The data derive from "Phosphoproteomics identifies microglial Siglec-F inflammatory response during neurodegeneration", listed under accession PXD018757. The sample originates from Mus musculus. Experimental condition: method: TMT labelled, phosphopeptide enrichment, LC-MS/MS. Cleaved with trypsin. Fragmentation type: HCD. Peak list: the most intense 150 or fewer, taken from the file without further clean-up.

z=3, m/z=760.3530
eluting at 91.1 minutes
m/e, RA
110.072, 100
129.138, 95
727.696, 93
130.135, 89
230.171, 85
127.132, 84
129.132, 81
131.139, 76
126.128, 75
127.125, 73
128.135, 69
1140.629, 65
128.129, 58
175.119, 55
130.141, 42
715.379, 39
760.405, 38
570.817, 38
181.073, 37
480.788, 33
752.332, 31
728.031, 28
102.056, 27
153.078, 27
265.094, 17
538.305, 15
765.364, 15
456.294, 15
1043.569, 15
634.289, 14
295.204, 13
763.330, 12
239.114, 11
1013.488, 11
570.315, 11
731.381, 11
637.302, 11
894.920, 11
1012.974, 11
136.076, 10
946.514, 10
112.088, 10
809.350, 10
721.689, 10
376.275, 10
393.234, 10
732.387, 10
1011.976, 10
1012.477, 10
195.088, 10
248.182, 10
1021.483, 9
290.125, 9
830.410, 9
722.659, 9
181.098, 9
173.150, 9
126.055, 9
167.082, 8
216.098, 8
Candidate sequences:
* [TMT6plex]-YEDDGIS[Phospho]DDEIEGK[TMT6plex]R (confidence 99%)
Mods: a TMT 6/10/11-plex tag on the N-terminus, phosphorylation on S7 and a TMT 6/10/11-plex tag on K14
Chemical formula: C87[13C]8H150N21[15N]2O39P
Calculated mass: 2278.0408 Da
Precursor error: -1.6 ppm
Explained intensity: 67%
Bond coverage: 8 of 14
From protein: Lysine-specific demethylase 2A (Kdm2a, P59997)
Stretches of unproven order: E2-D3, I6-D8, E10-E12, G13-K14
What each peak is:
Imm-E: 102.056
Imm-R-NH3: 112.088
reporter ion: 126.128
reporter ion: 127.125
reporter ion: 127.132
reporter ion: 128.129
reporter ion: 128.135
reporter ion: 129.132
reporter ion: 129.138
reporter ion: 130.135
reporter ion: 130.141
reporter ion: 131.139
Imm-Y: 136.076
y1: 175.119
intact tag: 230.171
y3²⁺: 295.204
b1: 393.234
y6²⁺: 480.788
y7²⁺: 538.305
b3: 637.302
y11-H3PO4²⁺: 715.379
precursor-H3PO4³⁺: 727.696
precursor-H3PO4³⁺ iso1: 728.031
b4: 752.332
b5: 809.350
y13-H3PO4²⁺: 830.410
y14-H3PO4²⁺: 894.920